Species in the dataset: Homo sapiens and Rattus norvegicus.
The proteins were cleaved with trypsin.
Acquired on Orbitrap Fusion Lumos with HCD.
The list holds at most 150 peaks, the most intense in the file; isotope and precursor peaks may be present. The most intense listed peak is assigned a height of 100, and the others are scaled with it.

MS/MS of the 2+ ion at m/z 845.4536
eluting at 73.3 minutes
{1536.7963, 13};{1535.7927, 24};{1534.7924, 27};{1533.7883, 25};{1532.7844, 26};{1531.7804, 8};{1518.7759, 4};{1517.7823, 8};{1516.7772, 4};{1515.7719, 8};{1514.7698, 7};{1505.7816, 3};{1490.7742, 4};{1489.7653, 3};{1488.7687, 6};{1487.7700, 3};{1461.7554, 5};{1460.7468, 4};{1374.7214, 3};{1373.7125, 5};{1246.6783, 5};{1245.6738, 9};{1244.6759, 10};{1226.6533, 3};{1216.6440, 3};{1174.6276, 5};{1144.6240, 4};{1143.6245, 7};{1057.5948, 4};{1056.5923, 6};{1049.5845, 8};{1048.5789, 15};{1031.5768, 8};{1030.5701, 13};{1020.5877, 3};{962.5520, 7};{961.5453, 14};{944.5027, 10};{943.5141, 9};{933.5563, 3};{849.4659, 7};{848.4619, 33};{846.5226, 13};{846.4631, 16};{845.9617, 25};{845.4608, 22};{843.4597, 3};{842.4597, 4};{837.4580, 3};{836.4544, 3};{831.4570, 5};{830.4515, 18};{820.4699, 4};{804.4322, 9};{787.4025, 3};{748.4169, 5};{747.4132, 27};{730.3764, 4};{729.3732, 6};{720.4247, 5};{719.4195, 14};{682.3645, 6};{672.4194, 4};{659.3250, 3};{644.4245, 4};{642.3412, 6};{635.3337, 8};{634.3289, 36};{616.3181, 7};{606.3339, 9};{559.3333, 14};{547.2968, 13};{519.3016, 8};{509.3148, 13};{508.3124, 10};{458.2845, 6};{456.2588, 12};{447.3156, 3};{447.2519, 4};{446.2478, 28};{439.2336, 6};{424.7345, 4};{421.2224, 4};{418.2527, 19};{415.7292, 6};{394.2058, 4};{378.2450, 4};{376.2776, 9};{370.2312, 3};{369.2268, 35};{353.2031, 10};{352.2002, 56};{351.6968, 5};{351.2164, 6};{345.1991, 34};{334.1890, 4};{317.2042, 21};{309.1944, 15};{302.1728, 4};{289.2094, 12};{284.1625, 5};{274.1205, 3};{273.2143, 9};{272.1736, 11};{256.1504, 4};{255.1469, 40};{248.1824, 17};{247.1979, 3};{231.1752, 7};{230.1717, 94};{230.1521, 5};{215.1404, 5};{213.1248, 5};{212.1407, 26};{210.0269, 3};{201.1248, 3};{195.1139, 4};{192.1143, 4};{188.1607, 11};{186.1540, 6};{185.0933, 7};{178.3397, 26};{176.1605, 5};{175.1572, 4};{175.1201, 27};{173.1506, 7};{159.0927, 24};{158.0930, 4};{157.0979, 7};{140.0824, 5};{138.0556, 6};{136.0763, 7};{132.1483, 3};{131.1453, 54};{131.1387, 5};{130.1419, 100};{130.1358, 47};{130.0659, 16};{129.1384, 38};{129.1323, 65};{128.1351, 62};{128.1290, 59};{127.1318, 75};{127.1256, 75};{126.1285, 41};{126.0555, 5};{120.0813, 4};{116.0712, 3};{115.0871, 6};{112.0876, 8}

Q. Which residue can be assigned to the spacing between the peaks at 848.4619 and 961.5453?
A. The separation is 113.0834, consistent with leucine or isoleucine (L/I) at residue mass 113.0841.

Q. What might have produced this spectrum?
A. {"(tmt)-SETSITLSWSPPR": "99%"}

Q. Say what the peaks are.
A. 112.0876: imm(R-NH3), 126.1285: reporter ion, 127.1256: reporter ion, 127.1318: reporter ion, 128.1290: reporter ion, 128.1351: reporter ion, 129.1323: reporter ion, 129.1384: reporter ion, 130.1358: reporter ion, 130.1419: reporter ion, 131.1387: reporter ion, 131.1453: reporter ion, 132.1483: reporter ion+i, 157.0979: internal SP-CO, 158.0930: y1-NH3, 159.0927: imm(W), 175.1201: y1, 185.0933: internal SP, 195.1139: internal PP, 201.1248: internal SI, 215.1404: internal IT, 230.1717: whole tag, 231.1752: whole tag+i, 255.1469: y2-NH3, 256.1504: y2-NH3+i, 272.1736: y2, 274.1205: internal SW, 284.1625: internal TSI-H2O, 289.2094: a1, 302.1728: internal TSI, 317.2042: b1, 351.2164: y3-H2O, 352.2002: y3-NH3, 353.2031: y3-NH3+i, 369.2268: y3, 370.2312: y3+i, 418.2527: a2, 439.2336: y4-NH3, 446.2478: b2, 447.2519: b2+i, 456.2588: y4, 519.3016: a3, 547.2968: b3, 606.3339: a4, 616.3181: b4-H2O, 634.3289: b4, 635.3337: b4+i, 642.3412: y5, 719.4195: a5, 720.4247: a5+i, 729.3732: y6, 730.3764: y6+i, 747.4132: b5, 748.4169: b5+i, 820.4699: a6, 830.4515: b6-H2O, 831.4570: b6-H2O+i, 836.4544: prec-H2O(2+), 842.4597: y7, 843.4597: y7+i, 845.4608: prec(2+), 845.9617: prec(2+)+i, 846.4631: prec(2+)+2i, 848.4619: b6, 849.4659: b6+i, 933.5563: a7, 943.5141: y8, 961.5453: b7, 962.5520: b7+i, 1020.5877: a8, 1030.5701: b8-H2O, 1031.5768: b8-H2O+i, 1048.5789: b8, 1049.5845: b8+i, 1056.5923: y9, 1057.5948: y9+i, 1143.6245: y10, 1144.6240: y10+i, 1216.6440: b9-H2O, 1226.6533: y11-H2O, 1244.6759: y11, 1245.6738: y11+i, 1246.6783: y11+2i, 1373.7125: y12, 1374.7214: y12+i

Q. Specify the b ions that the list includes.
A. b1, b2, b3, b4, b5, b6, b7 and b8.

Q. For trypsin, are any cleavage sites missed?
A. No, none.

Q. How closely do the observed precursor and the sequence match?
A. That is an error of -0.6 ppm, since the calculated m/z is 845.4541.